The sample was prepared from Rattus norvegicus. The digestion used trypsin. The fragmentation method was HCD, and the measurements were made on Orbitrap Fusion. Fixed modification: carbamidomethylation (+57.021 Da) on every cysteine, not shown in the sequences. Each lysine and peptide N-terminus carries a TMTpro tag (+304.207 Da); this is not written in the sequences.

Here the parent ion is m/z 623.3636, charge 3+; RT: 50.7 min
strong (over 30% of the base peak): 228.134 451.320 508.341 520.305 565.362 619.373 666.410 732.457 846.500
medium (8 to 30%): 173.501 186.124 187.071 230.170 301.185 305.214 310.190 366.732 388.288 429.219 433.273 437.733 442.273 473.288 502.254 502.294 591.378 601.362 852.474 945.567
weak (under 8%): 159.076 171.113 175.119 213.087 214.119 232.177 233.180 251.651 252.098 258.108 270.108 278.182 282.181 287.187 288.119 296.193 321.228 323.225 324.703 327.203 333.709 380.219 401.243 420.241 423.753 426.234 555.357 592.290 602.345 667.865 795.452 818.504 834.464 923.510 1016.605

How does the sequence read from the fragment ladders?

The neutral mass of the precursor (m/z 623.3636, 3+) is 1867.069 Da.

The y ions, taken from the C-terminus, build up from water plus a proton (19.018):
y1 451.320: +432.302 = K(+304.21)
y2 508.341: +57.021 = G
y3 565.362: +57.021 = G
y4 666.410: +101.048 = T
y5 795.452: +129.042 = E
y6 852.474: +57.022 = G
y7 923.510: +71.036 = A
From the final y ion to the full peptide (MH+): 944.57 = a gap (residues unknown)

b-ion series, N-terminus onward, starting at 1.007 (a proton):
b1 433.273: +432.266 = Q with the terminal +304.21
b2 520.305: +87.032 = S
b3 619.373: +99.068 = V
b4 732.457: +113.084 = L/I
b5 846.500: +114.043 = N
b6 945.567: +99.067 = V
b7 1016.605: +71.038 = A

Peptide matched to the spectrum: QSVLNVAGETGGK, computed mass 1867.066 Da. The masses do not tell L from I, so that choice is not read from the ladders.

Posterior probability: 99%
Fragment annotation:
- y1, 451.320
- y2, 508.341
- y3, 565.362
- y4, 666.410
- y4(2+), 333.709
- y5, 795.452
- y6, 852.474
- y7, 923.510
- b1, 433.273
- b2, 520.305
- b3, 619.373
- b4, 732.457
- b5, 846.500
- b6, 945.567
- b7, 1016.605
- y4-H2O(2+), 324.703
- y6-H2O, 834.464
- b2-H2O, 502.294
- b3-H2O, 601.362
- b3-NH3, 602.345
- a3, 591.378
- a5, 818.504
- int(TG), 159.076
- int(VA), 171.113
- int(NV-CO), 186.124
- int(GE), 187.071
- int(NV), 214.119
- int(LN), 228.134
- int(AGE), 258.108
- int(GET-H2O), 270.108
- int(GET), 288.119
- int(VLN), 327.203
- tag ion, 305.214